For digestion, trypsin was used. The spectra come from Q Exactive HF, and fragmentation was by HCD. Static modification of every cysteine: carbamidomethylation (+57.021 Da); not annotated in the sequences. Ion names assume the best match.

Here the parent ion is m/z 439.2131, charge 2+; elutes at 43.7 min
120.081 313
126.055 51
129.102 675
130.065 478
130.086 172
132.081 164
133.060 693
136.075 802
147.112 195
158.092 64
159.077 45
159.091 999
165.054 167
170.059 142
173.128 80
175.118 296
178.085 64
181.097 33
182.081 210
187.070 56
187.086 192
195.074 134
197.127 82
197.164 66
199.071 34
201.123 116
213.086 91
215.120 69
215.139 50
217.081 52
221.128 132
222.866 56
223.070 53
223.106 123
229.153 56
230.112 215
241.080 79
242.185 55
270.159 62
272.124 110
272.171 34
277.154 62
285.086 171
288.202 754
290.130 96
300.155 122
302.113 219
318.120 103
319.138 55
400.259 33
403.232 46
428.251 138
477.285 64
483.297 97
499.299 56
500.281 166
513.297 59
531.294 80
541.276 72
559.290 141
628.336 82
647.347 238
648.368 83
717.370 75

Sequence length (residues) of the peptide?
It has 7 residues.

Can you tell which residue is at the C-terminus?
Asparagine (N).

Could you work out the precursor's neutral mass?
876.412 Da [(m/z − 1.00728) × 2].

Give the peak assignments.
133.060 y1 | 319.138 y2 | 242.185 b2 | 428.251 b4 | 559.290 b5 | 302.113 y2-NH3 | 541.276 b5-H2O | 531.294 a5 | 300.155 internal LGE | 159.091 imm. W

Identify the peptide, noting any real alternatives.
KLGEMWN [90%]

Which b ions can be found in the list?
b2, b4 and b5.

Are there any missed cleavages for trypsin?
Missed cleavage count: 1; located after K1.

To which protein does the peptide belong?
High mobility group protein B1 (Hmgb1, P63158), residues 128 to 134 (shared; other genes: 2).

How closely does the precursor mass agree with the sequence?
Error in ppm: -5.4 (calculated m/z 439.2155).